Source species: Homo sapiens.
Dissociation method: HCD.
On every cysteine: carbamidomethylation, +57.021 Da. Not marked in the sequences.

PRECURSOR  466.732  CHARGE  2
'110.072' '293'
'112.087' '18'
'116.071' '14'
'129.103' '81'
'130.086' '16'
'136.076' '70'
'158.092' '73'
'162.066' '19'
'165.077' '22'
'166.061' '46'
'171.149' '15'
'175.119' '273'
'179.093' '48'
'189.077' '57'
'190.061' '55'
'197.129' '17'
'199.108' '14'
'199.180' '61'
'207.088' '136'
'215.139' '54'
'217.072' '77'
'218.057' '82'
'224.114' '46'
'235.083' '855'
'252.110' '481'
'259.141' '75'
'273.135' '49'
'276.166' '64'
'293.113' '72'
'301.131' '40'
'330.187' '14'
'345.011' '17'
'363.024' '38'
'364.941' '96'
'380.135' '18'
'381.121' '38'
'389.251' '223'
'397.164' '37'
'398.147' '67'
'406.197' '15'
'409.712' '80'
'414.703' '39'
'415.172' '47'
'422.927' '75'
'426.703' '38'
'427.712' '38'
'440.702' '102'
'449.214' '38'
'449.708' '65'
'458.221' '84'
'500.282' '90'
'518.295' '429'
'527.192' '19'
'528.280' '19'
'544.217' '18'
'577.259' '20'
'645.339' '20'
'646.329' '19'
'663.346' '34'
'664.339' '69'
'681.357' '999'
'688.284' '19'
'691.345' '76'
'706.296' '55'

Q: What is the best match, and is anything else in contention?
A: NHYELTR
Match confidence: near certain
Next best: none found

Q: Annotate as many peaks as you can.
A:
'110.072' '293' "imm. H"
'112.087' '18' "imm. R-NH3"
'116.071' '14' "none"
'129.103' '81' "none"
'130.086' '16' "none"
'136.076' '70' "imm. Y"
'158.092' '73' "y1-NH3"
'162.066' '19' "none"
'165.077' '22' "none"
'166.061' '46' "none"
'171.149' '15' "none"
'175.119' '273' "y1"
'179.093' '48' "none"
'189.077' '57' "none"
'190.061' '55' "none"
'197.129' '17' "internal LT-H2O"
'199.108' '14' "none"
'199.180' '61' "none"
'207.088' '136' "none"
'215.139' '54' "internal LT"
'217.072' '77' "none"
'218.057' '82' "none"
'224.114' '46' "a2"
'235.083' '855' "b2-NH3"
'252.110' '481' "b2"
'259.141' '75' "y2-NH3"
'273.135' '49' "internal HY-CO"
'276.166' '64' "y2"
'293.113' '72' "internal YE"
'301.131' '40' "internal HY"
'330.187' '14' "none"
'345.011' '17' "none"
'363.024' '38' "none"
'364.941' '96' "none"
'380.135' '18' "none"
'381.121' '38' "none"
'389.251' '223' "y3"
'397.164' '37' "b3-H2O"
'398.147' '67' "b3-NH3"
'406.197' '15' "internal YEL"
'409.712' '80' "y6++"
'414.703' '39' "none"
'415.172' '47' "b3"
'422.927' '75' "none"
'426.703' '38' "none"
'427.712' '38' "none"
'440.702' '102' "none"
'449.214' '38' "none"
'449.708' '65' "none"
'458.221' '84' "parent-NH3++"
'500.282' '90' "y4-H2O"
'518.295' '429' "y4"
'527.192' '19' "b4-NH3"
'528.280' '19' "none"
'544.217' '18' "b4"
'577.259' '20' "none"
'645.339' '20' "none"
'646.329' '19' "none"
'663.346' '34' "y5-H2O"
'664.339' '69' "none"
'681.357' '999' "y5"
'688.284' '19' "none"
'691.345' '76' "none"
'706.296' '55' "none"

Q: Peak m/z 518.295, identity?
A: The peak at m/z 518.295 is assigned to y4, which represents the last 4 residues (ELTR), charge 1+.

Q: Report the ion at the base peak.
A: Peak at m/z 681.357, assigned y5: the last 5 residues (YELTR), charge 1+.

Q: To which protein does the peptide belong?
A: Polyglutamylase complex subunit TTLL1 (TTLL1, O95922), residues 67 to 73 (not unique: other genes encoding it, 1).